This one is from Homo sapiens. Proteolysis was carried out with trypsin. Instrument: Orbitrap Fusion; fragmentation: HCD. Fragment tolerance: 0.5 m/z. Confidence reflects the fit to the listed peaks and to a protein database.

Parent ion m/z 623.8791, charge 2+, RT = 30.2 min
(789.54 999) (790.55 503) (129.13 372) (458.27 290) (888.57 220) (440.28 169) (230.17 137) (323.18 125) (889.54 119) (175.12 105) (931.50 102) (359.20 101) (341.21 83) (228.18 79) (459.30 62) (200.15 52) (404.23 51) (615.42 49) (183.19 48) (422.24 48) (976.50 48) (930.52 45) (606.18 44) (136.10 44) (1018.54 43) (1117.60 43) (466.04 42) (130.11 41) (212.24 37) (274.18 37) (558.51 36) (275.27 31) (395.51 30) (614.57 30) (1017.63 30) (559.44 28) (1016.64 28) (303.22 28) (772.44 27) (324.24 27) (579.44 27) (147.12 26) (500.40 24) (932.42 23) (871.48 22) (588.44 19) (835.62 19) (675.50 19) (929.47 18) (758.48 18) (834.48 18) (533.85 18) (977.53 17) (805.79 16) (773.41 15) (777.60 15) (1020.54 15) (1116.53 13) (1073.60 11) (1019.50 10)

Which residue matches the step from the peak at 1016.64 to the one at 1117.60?
The gap amounts to 100.96; the matching residue is threonine (T) at residue mass 101.05.

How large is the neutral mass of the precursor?
First m/z − 1.00728, then × 2: 1245.744 Da.

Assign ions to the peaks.
y1 +R (175.12), y2 +K (303.22), y4 +YL (579.44), y6 +PI (789.54), y7 +V (888.57), y8 +K (1016.64), y9 +T (1117.60), b3 +[Acetyl]-STK (359.20), b4 +V (458.27), y6-NH3 (772.44), y7-NH3 (871.48), b3-H2O (341.21), b4-H2O (440.28), Imm-Y (136.10), b4 isotope (459.30), y6-NH3 isotope (773.41), y6 isotope (790.55), y7 isotope (889.54)

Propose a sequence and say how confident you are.
[Acetyl]-STKVPIYLKR - 99%